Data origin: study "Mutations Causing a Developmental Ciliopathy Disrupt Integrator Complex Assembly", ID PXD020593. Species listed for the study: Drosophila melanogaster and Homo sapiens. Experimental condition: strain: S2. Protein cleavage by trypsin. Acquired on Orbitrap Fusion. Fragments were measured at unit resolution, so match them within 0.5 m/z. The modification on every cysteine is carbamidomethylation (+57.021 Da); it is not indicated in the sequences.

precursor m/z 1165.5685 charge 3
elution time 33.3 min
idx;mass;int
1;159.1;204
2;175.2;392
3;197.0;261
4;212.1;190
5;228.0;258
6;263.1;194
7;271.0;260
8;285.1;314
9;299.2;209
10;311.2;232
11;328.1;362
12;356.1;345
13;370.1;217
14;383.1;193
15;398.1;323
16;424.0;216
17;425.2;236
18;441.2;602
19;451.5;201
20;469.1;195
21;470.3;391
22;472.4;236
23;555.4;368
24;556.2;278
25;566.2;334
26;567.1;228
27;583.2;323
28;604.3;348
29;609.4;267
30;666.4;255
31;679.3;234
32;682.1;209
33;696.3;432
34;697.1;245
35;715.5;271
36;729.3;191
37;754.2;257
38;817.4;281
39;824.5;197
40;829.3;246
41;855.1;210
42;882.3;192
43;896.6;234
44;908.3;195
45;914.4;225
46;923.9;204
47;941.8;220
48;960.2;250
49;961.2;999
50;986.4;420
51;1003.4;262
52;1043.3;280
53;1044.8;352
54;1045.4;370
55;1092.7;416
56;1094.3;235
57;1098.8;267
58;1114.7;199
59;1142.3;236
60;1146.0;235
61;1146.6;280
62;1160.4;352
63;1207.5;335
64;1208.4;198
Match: AGGLGLNLQTADTVVIFDSDWNPHQDLQAQDR
Posterior probability: 90%
Calculated mass: 3493.6862 Da | Error: -0.7 ppm | Bond coverage: 11 of 31 | From protein: ATP-dependent helicase brm (brm, P25439) | Location: 1176-1207 | Protein's organism: Drosophila melanogaster | Order not shown by the fragments: A1-L4, T10-V14, F17-N22, P23-D31
What each peak is:
- 159.1: Imm-W
- 175.2: y1+
- 299.2: b4+
- 356.1: b5+
- 469.1: b6+
- 566.2: b7-NH3+
- 583.2: b7+
- 604.3: y10++
- 679.3: b8-NH3+
- 696.3: b8+
- 697.1: b8+ iso1
- 824.5: b9+
- 986.4: y16++
- 1043.3: y17++
- 1092.7: y18++
- 1207.5: y10+
- 1208.4: y10+ iso1